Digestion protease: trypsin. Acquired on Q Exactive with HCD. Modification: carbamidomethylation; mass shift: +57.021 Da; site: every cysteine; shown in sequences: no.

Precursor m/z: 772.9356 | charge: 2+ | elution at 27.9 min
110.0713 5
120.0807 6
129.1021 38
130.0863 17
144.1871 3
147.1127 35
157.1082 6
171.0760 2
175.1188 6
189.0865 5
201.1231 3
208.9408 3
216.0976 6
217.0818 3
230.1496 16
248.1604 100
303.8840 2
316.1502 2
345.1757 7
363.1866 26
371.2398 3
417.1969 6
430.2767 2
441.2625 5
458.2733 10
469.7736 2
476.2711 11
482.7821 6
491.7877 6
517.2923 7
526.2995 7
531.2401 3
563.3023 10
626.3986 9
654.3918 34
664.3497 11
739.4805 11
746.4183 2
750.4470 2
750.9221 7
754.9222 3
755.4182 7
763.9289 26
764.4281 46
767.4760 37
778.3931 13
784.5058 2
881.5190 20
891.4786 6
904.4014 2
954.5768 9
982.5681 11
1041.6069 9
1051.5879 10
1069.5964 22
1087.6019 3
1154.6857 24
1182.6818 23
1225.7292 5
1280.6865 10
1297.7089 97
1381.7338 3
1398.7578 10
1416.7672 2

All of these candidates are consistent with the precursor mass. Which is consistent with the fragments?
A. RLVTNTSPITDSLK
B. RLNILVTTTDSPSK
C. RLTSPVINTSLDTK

Answer: C (RLTSPVINTSLDTK). b and y ions matched in the spectrum: 5 for A, 2 for B and 21 for C.

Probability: 0.99
What each peak is:
mz,ion
147.11,y1
248.16,y2
363.19,y3
476.27,y4
563.30,y5
664.35,y6
778.39,y7
891.48,y8
1087.60,y10
371.24,b3
458.27,b4
654.39,b6
767.48,b7
881.52,b8
441.26,b8++
982.57,b9
491.79,b9++
1069.60,b10
1182.68,b11
1297.71,b12
1398.76,b13
129.10,y1-H2O
130.09,y1-NH3
230.15,y2-H2O
345.18,y3-H2O
750.45,b7-NH3
482.78,b9-H2O++
1051.59,b10-H2O
526.30,b10-H2O++
1280.69,b12-NH3
1381.73,b13-NH3
430.28,a4
626.40,a6
739.48,a7
954.58,a9
1041.61,a10
1154.69,a11
763.93,precursor-H2O++
764.43,precursor-NH3++
171.08,internal-TS-H2O
189.09,internal-TS
201.12,internal-SL
216.10,internal-NT
217.08,internal-DT
316.15,internal-SLD
417.20,internal-TSLD